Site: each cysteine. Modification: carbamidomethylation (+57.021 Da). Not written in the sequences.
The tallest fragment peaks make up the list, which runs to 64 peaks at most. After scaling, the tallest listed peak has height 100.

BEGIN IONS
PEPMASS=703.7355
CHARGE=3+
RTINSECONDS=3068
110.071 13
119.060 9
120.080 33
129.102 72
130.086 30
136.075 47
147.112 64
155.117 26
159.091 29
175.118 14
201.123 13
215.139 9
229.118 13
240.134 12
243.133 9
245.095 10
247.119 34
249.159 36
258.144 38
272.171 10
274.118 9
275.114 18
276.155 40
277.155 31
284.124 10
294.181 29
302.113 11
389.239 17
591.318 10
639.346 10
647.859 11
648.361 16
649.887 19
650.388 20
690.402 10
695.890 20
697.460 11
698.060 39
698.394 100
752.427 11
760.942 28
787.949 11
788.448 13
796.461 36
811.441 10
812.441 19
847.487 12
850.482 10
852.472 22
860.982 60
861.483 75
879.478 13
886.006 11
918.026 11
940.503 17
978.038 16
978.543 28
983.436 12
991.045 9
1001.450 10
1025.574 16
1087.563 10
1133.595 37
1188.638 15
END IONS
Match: [Delta:H(2)C(2)]-KGQTLQEVRDLLLAEIEK (likely, 70%)
Fragment matches:
y1	147.112
y2	276.155
y3	389.239
y11 2+	649.887
y17 2+	978.038
b1	155.117
b10 2+	591.318
b11 2+	647.859
b13 2+	760.942
b14 2+	796.461
b15 2+	860.982
y1-H2O	129.102
y1-NH3	130.086
y2-H2O	258.144
b11-NH3 2+	639.346
b12-NH3 2+	695.890
b13-NH3 2+	752.427
b14-NH3 2+	787.949
b15-NH3 2+	852.472
parent-NH3 3+	698.060
b11 2+ iso1	648.361
y11 2+ iso1	650.388
b14-NH3 2+ iso1	788.448
b15 2+ iso1	861.483
y17 2+ iso1	978.543

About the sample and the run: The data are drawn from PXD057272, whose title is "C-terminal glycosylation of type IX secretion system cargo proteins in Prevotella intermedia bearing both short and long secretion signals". Sample source (organism): Prevotella intermedia ATCC 25611 = DSM 20706. Conditions of this sample: strain: ATCC 25611; medium: brain-heart infusion and tryptic soy broth with hemin, vitamin K and cysteine; time: 24 h growth. Proteolysis: trypsin. Instrument of acquisition: Orbitrap Fusion Lumos.